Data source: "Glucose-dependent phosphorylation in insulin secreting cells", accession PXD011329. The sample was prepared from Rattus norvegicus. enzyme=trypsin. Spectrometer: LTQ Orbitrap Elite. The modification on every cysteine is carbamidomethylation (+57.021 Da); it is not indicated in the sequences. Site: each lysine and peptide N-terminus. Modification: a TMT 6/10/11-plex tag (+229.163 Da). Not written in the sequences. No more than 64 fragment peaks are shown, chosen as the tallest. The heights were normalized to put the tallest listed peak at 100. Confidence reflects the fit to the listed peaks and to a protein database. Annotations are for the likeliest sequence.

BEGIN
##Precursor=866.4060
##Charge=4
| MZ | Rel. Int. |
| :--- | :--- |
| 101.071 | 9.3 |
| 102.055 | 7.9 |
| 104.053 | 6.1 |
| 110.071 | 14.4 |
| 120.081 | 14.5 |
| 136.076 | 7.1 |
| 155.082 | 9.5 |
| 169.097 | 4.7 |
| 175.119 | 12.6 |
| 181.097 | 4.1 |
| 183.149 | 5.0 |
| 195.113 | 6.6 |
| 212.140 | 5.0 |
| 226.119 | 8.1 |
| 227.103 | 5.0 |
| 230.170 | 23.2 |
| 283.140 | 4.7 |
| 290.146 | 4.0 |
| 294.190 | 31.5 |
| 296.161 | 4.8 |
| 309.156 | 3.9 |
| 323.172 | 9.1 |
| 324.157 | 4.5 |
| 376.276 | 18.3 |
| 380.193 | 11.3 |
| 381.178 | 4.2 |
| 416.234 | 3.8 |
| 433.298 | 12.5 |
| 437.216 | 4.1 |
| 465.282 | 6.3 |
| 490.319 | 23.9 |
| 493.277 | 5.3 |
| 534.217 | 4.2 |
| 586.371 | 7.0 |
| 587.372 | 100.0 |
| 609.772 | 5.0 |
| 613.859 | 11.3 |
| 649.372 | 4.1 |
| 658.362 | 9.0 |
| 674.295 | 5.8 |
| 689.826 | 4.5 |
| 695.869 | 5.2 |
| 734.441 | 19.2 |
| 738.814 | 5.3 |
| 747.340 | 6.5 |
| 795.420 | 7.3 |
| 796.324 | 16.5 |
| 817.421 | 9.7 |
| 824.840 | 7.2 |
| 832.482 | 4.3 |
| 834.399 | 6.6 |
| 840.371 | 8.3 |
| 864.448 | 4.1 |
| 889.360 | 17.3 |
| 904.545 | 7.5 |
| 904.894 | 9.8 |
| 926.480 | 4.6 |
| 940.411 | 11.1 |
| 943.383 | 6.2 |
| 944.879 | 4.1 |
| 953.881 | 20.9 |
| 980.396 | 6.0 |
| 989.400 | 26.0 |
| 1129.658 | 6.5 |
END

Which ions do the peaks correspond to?
y1+ +K (376.276) | y2+ +G (433.298) | y3+ +G (490.319) | y4+ +P (587.372) | y4++ (294.190) | y5+ +F (734.441) | y7+ +GL (904.545) | y9+ +PQ (1129.658) | y10++ +P (613.859) | b2+ +GE (416.234) | b4+ +LE (658.362) | b5+ +H (795.420) | b8++ +S[Phospho]QQ (609.772) | b9++ +E (674.295) | b10++ +E (738.814) | b11++ +D (796.324) | b12++ +G (824.840) | b13++ +E (889.360) | b14++ +E (953.881) | b15++ +A (989.400) | b6-H3PO4+ (864.448) | b10-H3PO4++ (689.826) | b11-H3PO4++ (747.340) | b13-H3PO4++ (840.371) | b14-H3PO4++ (904.894) | b14-H2O++ (944.879) | b15-H3PO4++ (940.411) | b15-H2O++ (980.396) | int(GP) (155.082) | int(PP) (195.113) | int(PQ) (226.119) | int(PQG) (283.140) | int(PPQ) (323.172) | int(LEH) (380.193) | int(PPQGL) (493.277) | Imm-Q (101.071) | Imm-E (102.055) | Imm-M (104.053) | Imm-H (110.071) | Imm-F (120.081) | tag ion (230.170)

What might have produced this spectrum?
GELEHS[Phospho]QQEEDGEEAMAGPPQGLFPGGK
Estimated confidence: 0.99

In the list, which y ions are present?
y1, y2, y3, y4, y5, y7, y9 and y10.

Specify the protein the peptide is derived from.
Chromogranin-A (Chga, P10354), residues 307 to 334.

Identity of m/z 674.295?
That peak, m/z 674.295, is b9++: the first 9 residues (GELEHSQQE), charge 2+.